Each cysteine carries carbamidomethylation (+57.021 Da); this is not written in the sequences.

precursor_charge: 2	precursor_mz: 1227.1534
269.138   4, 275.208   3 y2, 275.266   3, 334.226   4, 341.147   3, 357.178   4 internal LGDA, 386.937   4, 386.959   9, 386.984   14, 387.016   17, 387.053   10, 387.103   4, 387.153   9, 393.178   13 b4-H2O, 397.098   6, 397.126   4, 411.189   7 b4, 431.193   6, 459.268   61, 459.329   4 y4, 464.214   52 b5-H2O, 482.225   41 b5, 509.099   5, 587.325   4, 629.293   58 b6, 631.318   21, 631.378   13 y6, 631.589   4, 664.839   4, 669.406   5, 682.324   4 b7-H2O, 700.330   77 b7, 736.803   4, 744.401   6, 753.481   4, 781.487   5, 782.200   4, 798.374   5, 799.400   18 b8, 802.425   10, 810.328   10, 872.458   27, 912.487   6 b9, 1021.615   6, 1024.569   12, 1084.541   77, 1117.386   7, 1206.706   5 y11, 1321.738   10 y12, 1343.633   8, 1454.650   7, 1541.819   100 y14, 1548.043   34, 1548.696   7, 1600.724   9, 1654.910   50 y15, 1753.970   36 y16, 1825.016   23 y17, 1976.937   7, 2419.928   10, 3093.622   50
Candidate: (-17.03)-QTPTAFAVLGYDSVYLLGDAIKK (prob. 99%)
Theoretical neutral mass: 2452.2890 Da | Precursor error: +1.3 ppm | Intensity explained: 51% | Measured neutral mass: 2452.292 Da

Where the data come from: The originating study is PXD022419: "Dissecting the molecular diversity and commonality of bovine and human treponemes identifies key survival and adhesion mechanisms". Proteins were cut into peptides with trypsin. Analysis was carried out on Q Exactive.